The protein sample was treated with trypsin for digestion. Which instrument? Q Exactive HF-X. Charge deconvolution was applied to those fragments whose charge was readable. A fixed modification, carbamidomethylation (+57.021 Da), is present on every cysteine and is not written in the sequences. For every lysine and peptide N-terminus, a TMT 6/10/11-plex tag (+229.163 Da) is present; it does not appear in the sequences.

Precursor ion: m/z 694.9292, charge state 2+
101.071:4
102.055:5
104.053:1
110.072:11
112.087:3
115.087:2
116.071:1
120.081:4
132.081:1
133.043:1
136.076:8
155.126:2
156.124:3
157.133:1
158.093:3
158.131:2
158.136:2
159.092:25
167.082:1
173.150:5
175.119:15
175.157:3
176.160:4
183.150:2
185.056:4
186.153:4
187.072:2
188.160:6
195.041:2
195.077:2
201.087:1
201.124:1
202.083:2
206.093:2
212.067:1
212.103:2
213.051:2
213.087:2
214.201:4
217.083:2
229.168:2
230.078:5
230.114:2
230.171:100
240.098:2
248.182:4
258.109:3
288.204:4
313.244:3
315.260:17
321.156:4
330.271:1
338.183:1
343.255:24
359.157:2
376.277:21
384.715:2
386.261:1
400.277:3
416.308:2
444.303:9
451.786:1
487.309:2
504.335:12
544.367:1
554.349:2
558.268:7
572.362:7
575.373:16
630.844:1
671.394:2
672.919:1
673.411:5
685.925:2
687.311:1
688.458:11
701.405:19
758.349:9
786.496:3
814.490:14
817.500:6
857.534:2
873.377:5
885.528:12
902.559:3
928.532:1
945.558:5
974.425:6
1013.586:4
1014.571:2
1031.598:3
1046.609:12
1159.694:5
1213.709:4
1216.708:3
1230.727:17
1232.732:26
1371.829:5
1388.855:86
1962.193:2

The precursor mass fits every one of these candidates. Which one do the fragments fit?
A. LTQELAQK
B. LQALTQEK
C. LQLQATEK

A (LTQELAQK). Matching the b and y ions to the spectrum gives 14 for A, 4 for B and 4 for C.

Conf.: confident, 99%
Fragment ions:
101.071	imm(Q)
102.055	imm(E)
230.171	tag ion
315.260	a1
343.255	b1
359.157	int TQE
376.277	y1
416.308	a2
444.303	b2
487.309	y2-NH3
504.335	y2
544.367	a3
554.349	b3-H2O
572.362	b3
575.373	y3
673.411	a4
685.925	precursor-H2O++
688.458	y4
701.405	b4
786.496	a5
814.490	b5
817.500	y5
857.534	a6
885.528	b6
928.532	y6-NH3
945.558	y6
1013.586	b7
1046.609	y7
1388.855	precursor